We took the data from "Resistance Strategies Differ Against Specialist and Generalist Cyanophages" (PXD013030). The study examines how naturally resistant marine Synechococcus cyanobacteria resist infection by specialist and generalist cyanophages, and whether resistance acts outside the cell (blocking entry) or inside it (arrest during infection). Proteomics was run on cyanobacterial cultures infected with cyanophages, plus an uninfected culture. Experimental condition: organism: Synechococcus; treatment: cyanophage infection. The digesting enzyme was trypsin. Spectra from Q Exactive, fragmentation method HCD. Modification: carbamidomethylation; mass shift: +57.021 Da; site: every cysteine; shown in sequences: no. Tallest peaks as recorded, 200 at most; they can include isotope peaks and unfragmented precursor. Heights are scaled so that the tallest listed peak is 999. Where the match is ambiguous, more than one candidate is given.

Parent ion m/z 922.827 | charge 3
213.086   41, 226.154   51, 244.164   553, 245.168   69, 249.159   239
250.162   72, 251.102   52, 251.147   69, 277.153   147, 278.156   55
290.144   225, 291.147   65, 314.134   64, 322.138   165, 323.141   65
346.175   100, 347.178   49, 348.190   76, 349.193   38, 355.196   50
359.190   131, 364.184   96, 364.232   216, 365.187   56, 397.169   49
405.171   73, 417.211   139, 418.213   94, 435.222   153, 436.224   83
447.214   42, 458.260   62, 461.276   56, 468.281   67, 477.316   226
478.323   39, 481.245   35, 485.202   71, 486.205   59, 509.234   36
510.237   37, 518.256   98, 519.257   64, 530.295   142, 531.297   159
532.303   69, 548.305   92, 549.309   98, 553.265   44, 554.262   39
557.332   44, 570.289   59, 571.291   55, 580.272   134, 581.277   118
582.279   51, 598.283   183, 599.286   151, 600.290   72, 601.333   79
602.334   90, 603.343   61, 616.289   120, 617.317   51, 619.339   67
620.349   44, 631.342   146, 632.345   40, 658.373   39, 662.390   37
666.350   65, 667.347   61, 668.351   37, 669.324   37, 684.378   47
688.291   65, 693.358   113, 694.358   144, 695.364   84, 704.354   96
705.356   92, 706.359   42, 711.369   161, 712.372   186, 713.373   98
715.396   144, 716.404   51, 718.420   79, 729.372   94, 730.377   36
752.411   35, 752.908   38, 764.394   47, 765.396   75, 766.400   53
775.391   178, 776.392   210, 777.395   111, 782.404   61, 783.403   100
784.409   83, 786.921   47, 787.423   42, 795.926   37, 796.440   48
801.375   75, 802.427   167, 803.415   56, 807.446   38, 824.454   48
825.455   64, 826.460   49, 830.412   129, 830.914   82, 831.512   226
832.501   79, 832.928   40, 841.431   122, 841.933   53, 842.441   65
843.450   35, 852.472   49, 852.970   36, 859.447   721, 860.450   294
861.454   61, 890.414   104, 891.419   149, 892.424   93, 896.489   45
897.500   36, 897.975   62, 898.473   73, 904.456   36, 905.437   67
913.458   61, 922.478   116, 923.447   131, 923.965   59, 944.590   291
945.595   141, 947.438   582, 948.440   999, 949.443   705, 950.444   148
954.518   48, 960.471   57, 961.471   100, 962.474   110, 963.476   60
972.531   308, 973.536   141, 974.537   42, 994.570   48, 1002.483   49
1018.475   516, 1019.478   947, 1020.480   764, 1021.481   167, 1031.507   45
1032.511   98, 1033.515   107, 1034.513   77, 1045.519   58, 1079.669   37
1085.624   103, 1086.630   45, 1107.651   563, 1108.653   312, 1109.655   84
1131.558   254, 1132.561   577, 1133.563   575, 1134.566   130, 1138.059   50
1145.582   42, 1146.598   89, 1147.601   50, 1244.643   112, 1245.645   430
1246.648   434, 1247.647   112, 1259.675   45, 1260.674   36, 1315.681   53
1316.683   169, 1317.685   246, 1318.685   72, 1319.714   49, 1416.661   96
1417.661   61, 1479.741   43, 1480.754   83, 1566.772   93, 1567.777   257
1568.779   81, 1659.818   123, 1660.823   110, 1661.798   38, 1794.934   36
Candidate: LHLIPSGILYPDTTCLIGSGTVVDPK (99%)
Molecular formula: C125H204N30O38S; Calculated monoisotopic mass: 2765.4674 Da; Matched intensity: 31%; Backbone bonds with an ion: 18 of 25; Precursor neutral mass: 2765.459 Da; Stretches of unproven order: L1-H2, P5-G7, P11-T14, P25-K26
Interpreted peaks: y2-H2O+ = 226.154; y2+ = 244.164; y2+ iso1 = 245.168; b2+ = 251.147; PDT internal = 314.134; IPSG internal = 355.196; y3+ = 359.190; b3+ = 364.232; y4+ = 458.260; PSGIL internal = 468.281; b4+ = 477.316; b4+ iso1 = 478.323; y5+ = 557.332; PSGILY internal = 631.342; PSGILY internal iso1 = 632.345; y6+ = 658.373; PDTTCL internal = 688.291; y7+ = 715.396; y7+ iso1 = 716.404; b7+ = 718.420; b14-H2O++ = 752.411; b14-H2O++ iso1 = 752.908; y8+ = 802.427; y16++ = 830.412; y16++ iso1 = 830.914; b8+ = 831.512; b15++ = 841.431; b15++ iso1 = 841.933; b15++ iso2 = 842.441; y9+ = 859.447; y9+ iso1 = 860.450; y9+ iso2 = 861.454; b16++ = 897.975; b16++ iso1 = 898.473; b9+ = 944.590; b9+ iso1 = 945.595; b17++ = 954.518; y10+ = 972.531; y10+ iso1 = 973.536; y10+ iso2 = 974.537; y11+ = 1085.624; y11+ iso1 = 1086.630; b10+ = 1107.651; b10+ iso1 = 1108.653; b10+ iso2 = 1109.655; y22++ = 1145.582; y12+ = 1245.645; y12+ iso1 = 1246.648; y12+ iso2 = 1247.647; y16+ = 1659.818; y16+ iso1 = 1660.823; b16+ = 1794.934
Probable co-eluting peptide: YISYALLAGDASVLDDR (2+, m/z 921.47): b2+ = 277.153; y2+ = 290.144; b3+ = 364.184; y3+ = 405.171; y4+ = 518.256; b5+ = 598.283; y6+ = 704.354; b6+ = 711.369; y7+ = 775.391; b7+ = 824.454; y8+ = 890.414; y9+ = 947.438; y10+ = 1018.475; y11+ = 1131.558; y12+ = 1244.643; y13+ = 1315.681